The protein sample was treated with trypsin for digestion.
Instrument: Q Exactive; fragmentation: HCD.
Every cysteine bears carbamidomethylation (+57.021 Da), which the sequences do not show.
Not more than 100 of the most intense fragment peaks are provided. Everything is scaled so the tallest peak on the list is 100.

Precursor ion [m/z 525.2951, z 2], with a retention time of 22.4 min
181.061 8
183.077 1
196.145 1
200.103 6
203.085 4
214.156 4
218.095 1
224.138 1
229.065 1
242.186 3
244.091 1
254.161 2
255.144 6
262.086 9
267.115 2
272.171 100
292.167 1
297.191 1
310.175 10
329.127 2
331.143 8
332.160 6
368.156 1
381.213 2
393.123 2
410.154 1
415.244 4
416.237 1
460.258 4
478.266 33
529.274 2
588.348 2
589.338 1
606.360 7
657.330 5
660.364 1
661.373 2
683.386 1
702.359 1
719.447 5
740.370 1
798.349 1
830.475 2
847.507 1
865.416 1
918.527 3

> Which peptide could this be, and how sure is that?
MAQLKPAYK (0.99)

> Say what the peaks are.
203.085 is b2, 292.167 is y2-H2O, 297.191 is internal KPA, 310.175 is y2, 331.143 is b3, 332.160 is internal PAY, 381.213 is y3, 460.258 is y4-H2O, 478.266 is y4, 589.338 is y5-NH3, 606.360 is y5, 719.447 is y6, 830.475 is y7-NH3, 847.507 is y7

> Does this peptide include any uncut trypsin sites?
No.

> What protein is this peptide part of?
Uncharacterized protein (LMXM_04_0050, E9AJY9), residues 232 to 240.